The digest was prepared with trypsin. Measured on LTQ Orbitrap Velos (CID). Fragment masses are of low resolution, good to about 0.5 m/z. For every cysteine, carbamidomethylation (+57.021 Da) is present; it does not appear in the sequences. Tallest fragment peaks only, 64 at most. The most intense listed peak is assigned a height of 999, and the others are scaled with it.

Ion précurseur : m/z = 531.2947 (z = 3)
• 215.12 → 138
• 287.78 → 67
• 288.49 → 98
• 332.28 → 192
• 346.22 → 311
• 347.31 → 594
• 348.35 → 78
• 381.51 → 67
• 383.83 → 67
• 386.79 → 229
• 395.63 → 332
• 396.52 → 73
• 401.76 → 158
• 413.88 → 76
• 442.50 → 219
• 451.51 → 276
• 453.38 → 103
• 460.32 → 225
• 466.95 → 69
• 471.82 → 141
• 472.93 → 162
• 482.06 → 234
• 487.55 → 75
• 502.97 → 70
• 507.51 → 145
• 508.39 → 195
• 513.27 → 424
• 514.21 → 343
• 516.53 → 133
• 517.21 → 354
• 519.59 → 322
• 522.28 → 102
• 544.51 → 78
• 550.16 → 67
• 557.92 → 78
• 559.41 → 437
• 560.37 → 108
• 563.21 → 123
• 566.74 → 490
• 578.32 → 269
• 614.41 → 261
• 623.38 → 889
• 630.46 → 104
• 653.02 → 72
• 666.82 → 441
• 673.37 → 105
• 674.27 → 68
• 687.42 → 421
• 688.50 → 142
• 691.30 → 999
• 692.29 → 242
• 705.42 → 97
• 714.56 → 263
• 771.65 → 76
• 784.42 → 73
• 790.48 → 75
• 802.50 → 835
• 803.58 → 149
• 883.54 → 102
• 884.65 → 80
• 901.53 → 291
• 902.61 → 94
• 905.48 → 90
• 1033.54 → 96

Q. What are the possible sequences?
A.
1. QSYQAIVDGAVLSIK: high, 99%

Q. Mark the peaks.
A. 346.22 -> b6^2, 347.31 -> y3, 386.79 -> b7-H2O^2, 395.63 -> b7^2, 401.76 -> y8^2, 451.51 -> y9^2, 453.38 -> b8^2, 460.32 -> y4, 472.93 -> b9-H2O^2, 482.06 -> b9^2, 517.21 -> b10^2, 557.92 -> b11-H2O^2, 559.41 -> y5, 560.37 -> y5 13C, 566.74 -> b11^2, 578.32 -> b5, 614.41 -> b12-H2O^2, 623.38 -> b12^2, 630.46 -> y6, 666.82 -> b13^2, 673.37 -> b6-H2O, 687.42 -> y7, 688.50 -> y7 13C, 691.30 -> b6, 692.29 -> b6 13C, 714.56 -> b14-H2O^2, 784.42 -> y8-H2O, 790.48 -> b7, 802.50 -> y8, 803.58 -> y8 13C, 883.54 -> y9-H2O, 901.53 -> y9, 902.61 -> y9 13C, 905.48 -> b8, 1033.54 -> b10